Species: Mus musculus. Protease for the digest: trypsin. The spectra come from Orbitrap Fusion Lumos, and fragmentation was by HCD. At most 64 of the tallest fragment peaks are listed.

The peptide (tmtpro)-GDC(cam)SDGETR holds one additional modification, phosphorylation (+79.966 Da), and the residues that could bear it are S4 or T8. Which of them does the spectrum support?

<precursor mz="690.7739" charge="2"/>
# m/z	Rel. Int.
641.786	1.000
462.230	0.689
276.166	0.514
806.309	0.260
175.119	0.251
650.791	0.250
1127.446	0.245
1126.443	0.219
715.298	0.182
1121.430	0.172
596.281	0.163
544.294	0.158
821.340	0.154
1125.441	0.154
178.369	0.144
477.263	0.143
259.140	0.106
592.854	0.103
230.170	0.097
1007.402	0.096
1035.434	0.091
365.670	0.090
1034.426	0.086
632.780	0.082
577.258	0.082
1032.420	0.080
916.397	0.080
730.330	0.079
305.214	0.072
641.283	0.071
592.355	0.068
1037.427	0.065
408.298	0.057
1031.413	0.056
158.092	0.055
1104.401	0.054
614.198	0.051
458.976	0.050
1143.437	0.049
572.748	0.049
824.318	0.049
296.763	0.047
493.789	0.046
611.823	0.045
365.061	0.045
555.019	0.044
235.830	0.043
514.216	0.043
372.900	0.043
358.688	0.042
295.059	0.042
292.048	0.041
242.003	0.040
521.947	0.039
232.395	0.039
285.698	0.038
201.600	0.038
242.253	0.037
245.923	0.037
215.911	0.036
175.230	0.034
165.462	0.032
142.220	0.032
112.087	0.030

y2 at 276.166, y4 at 462.230 and y5 at 577.258 will fit S4 but will not fit T8. S4 is the modified position, so the peptide reads (tmtpro)-GDC(cam)S(ph)DGETR.

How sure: very high
Marked peaks: 112.09 is immonium R-NH3 | 158.09 is y1-NH3 | 175.12 is y1 | 259.14 is y2-NH3 | 276.17 is y2 | 305.21 is cleaved tag | 462.23 is y4 | 477.26 is b2 | 577.26 is y5 | 641.79 is parent-H3PO4 2+ | 806.31 is y7-H3PO4 | 821.34 is b5-H3PO4 | 1007.40 is b7-H3PO4